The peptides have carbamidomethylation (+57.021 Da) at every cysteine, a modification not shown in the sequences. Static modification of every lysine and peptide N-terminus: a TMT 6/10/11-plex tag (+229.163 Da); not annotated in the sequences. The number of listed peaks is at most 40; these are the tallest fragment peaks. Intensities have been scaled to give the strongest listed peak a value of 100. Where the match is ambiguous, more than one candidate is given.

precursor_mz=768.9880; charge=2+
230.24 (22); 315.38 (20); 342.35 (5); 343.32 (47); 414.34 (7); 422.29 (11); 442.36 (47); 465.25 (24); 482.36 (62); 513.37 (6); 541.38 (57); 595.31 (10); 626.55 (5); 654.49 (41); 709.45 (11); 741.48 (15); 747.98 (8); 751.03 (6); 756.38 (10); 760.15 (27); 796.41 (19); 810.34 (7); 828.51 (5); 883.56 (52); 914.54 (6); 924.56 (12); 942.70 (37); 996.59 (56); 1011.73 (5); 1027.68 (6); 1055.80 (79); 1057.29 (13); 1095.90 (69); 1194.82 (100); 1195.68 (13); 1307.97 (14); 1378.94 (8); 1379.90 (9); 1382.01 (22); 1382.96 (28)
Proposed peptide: IVVISSNIPPLR
Assignment confidence: firm, 99%
Alternative assignments: n/a
Calculated monoisotopic mass: 1535.9602 Da
Precursor error: +0.8 ppm
Matched intensity: 83%
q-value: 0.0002
Source protein: 60S ribosomal protein L30 (PAPYR_9459, A0ABQ8UCE6)
Protein positions: 47-58
Organism: Paratrimastix pyriformis
Peak assignments: 315.38 (a1), 343.32 (b1), 414.34 (a2), 442.36 (b2), 465.25 (y4-NH3), 482.36 (y4), 513.37 (a3), 541.38 (b3), 595.31 (y5), 626.55 (a4), 654.49 (b4), 709.45 (y6), 741.48 (b5), 760.15 (precursor-H2O++), 796.41 (y7), 828.51 (b6), 883.56 (y8), 914.54 (a7), 924.56 (b7-H2O), 942.70 (b7), 996.59 (y9), 1027.68 (a8), 1055.80 (b8), 1095.90 (y10), 1194.82 (y11), 1195.68 (y11 isotope)

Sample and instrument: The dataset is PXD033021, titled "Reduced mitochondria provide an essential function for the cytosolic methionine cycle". In terms of species, the sample is from Paratrimastix pyriformis. Proteins were digested with trypsin. Fragmentation was carried out by CID, with Orbitrap Fusion as the instrument. Fragment masses are of low resolution, good to about 0.5 m/z.